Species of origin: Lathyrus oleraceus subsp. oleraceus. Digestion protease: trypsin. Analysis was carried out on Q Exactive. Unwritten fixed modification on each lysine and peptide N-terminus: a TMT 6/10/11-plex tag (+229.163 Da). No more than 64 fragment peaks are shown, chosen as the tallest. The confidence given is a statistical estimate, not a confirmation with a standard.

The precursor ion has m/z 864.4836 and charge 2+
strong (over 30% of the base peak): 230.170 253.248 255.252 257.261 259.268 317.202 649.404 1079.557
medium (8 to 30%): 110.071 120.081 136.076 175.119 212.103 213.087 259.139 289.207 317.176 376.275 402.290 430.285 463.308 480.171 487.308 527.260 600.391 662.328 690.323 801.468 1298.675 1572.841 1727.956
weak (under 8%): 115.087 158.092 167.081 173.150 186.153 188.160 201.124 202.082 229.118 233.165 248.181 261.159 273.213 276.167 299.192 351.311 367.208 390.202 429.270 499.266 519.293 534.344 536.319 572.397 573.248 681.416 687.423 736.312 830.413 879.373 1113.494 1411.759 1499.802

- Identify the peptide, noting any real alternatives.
  SIGISNYDIFLTR (99%)

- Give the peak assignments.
  imm F 120.08, imm Y 136.08, y1-17 158.09, y1 175.12, whole tag 230.17, y2-17 259.14, y2 276.17, a1 289.21, b1 317.20, a2 402.29, b2 430.29, int. SNYD 480.17, b3 487.31, y4-17 519.29, y4 536.32, a4 572.40, b4 600.39, y5 649.40, b5 687.42, b6 801.47, b8 1079.56, y11 1298.68, y12 1411.76, precursor 1727.96

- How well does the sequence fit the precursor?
  Error +4.0 ppm vs. calculated m/z 864.4801.

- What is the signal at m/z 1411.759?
  mz=1411.759; ion=y12; description=the last 12 residues (IGISNYDIFLTR), charge 1+